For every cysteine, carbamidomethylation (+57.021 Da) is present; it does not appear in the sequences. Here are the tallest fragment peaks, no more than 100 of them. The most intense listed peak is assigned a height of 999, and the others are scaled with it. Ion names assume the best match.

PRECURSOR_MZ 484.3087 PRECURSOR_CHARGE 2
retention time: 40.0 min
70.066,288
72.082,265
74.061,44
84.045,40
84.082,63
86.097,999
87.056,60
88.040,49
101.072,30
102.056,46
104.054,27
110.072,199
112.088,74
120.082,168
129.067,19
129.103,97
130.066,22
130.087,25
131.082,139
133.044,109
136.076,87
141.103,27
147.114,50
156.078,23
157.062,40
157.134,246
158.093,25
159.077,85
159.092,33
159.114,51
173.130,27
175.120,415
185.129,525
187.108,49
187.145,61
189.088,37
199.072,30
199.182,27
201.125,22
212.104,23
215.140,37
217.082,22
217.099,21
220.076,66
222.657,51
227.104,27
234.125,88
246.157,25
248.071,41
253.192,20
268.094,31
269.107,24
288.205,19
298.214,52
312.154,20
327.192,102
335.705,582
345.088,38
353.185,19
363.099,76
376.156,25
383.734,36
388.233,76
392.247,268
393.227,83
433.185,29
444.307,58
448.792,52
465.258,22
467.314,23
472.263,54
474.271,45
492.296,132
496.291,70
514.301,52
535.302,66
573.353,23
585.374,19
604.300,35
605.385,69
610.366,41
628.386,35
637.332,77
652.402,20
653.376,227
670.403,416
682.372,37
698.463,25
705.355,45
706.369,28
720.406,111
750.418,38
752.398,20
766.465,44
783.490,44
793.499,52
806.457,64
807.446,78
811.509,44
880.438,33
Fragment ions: y1 at 175.12, y3 at 444.31, y4 at 573.35, y5 at 670.40, y5++ at 335.71, y6 at 783.49, y6++ at 392.25, y7++ at 448.79, b2 at 185.13, b3 at 298.21, b7 at 793.50, y1-NH3 at 158.09, y5-NH3 at 653.38, y5-NH3++ at 327.19, y6-NH3 at 766.47, y6-NH3++ at 383.73, a2 at 157.13, PE internal at 227.10, PELR internal at 496.29, immonium P at 70.07, immonium E-H2O at 84.05, immonium L/I at 86.10, immonium E at 102.06, immonium R-NH3 at 112.09
Leading candidate: ALLPELRR (confidence 99%)
Calculated mass: 966.5974 Da
Precursor error: +5.6 ppm
Share of listed intensity explained: 54%
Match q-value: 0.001
Protein: DnaJ homolog subfamily C member 10 (DNAJC10, Q8IXB1)
Organism: Homo sapiens
Neutral mass: 966.603 Da

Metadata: Species of origin: Homo sapiens. The study asks how tyrosine phosphorylation of RIPK1 regulates TNF-induced cell death and inflammation. For the proteomics part, Flag-tagged human RIPK1 was overexpressed in HEK293T cells and immunoprecipitated to identify associated proteins, including candidate kinases, by LC-MS/MS of excised gel bands. The sample: strain: HEK293T; material: cells; genotype: overexpression of Flag-tagged human RIPK1; treatment: anti-Flag pull-down of Flag-RIPK1; extract: anti-Flag immunoprecipitate, in-gel tryptic digest. Digestion was done with trypsin. Instrument: Orbitrap Fusion; fragmentation: HCD.